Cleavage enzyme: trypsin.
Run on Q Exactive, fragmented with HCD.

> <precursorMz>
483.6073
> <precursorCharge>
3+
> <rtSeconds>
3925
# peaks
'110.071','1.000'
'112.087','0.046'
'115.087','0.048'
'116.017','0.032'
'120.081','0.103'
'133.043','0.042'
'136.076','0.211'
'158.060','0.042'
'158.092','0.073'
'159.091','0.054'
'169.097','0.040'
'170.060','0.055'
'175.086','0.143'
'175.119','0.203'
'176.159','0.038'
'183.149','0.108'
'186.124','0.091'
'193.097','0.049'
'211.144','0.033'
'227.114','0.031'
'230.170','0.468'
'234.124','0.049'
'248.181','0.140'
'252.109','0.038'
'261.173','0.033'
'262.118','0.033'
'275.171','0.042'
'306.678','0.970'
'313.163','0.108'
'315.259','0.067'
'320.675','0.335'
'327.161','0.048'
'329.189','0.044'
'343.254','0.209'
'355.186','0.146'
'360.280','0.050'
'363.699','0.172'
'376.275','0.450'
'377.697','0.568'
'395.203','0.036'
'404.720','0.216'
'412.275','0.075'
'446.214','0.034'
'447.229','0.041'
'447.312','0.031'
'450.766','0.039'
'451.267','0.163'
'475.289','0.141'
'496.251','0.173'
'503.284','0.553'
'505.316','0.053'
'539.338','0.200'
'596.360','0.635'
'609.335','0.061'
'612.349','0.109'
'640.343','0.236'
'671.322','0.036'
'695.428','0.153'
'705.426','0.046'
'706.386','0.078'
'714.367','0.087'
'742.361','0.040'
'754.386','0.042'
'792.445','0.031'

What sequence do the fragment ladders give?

Precursor (3+) at m/z 483.6073: neutral mass 1447.800 Da.

y fragments, read from the C-terminus, starting with one water and one proton (19.018):
y1 376.275: +357.257 = K(+229.16)
y2 539.338: +163.063 = Y
y3 596.360: +57.022 = G
y4 695.428: +99.068 = V
Subtracting the last y ion from MH+: 753.38 = an unassigned stretch

The b ladder begins at 1.007 (a proton) and is read from the N-terminus:
b1 343.254: +342.247 = L/I with the terminal +229.16
b2 503.284: +160.030 = C(+57.02)
b3 640.343: +137.059 = H
b4 754.386: +114.043 = N

Matched to [TMT6plex]-LC[Carbamidomethyl]HNVGYK[TMT6plex], 1447.801 Da calc. Telling L from I takes more than these masses.

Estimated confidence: near certain, 99%
Fragment assignments: 110.071 = H immonium; 133.043 = C(cam) immonium; 136.076 = Y immonium; 230.170 = intact tag; 252.109 = int HN; 315.259 = a1; 320.675 = b3++; 343.254 = b1; 376.275 = y1; 377.697 = b4++; 447.229 = b6-NH3++; 475.289 = a2; 503.284 = b2; 539.338 = y2; 596.360 = y3; 612.349 = a3; 640.343 = b3; 695.428 = y4; 754.386 = b4; 792.445 = y5-NH3